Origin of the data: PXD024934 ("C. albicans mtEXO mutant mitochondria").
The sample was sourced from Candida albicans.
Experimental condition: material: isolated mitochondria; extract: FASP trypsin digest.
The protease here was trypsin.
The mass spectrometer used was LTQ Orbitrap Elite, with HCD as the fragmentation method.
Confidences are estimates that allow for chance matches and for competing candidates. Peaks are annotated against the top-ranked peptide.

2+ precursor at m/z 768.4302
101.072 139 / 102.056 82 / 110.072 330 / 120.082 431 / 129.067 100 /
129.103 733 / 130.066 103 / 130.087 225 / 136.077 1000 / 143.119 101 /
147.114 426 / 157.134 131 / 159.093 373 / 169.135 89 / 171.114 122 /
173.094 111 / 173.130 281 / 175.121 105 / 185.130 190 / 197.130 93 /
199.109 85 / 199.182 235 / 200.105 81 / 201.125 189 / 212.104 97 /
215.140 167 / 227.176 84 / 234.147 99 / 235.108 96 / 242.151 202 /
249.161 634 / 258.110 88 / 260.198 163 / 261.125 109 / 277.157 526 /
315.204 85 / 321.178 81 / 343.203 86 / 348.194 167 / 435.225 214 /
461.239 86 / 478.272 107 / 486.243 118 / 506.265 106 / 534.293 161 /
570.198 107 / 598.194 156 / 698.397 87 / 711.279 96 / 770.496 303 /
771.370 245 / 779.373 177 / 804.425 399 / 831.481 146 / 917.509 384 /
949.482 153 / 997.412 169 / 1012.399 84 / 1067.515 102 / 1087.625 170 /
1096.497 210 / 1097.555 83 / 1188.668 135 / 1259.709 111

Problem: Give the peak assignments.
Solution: 147.11 -> y1; 234.15 -> y2; 321.18 -> y3; 435.23 -> y4; 534.29 -> y5; 804.43 -> y8; 917.51 -> y9; 1087.63 -> y11; 1188.67 -> y12; 1259.71 -> y13; 277.16 -> b2; 348.19 -> b3; 506.27 -> b5; 129.10 -> y1-H2O; 130.09 -> y1-NH3; 249.16 -> a2; 478.27 -> a5; 343.20 -> int(ATGI); 136.08 -> Imm-Y

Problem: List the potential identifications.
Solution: IYATGIIGNVVNSSK, probability 0.99

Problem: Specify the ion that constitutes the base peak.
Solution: Identity of m/z 136.077: Imm-Y - the immonium ion of tyrosine.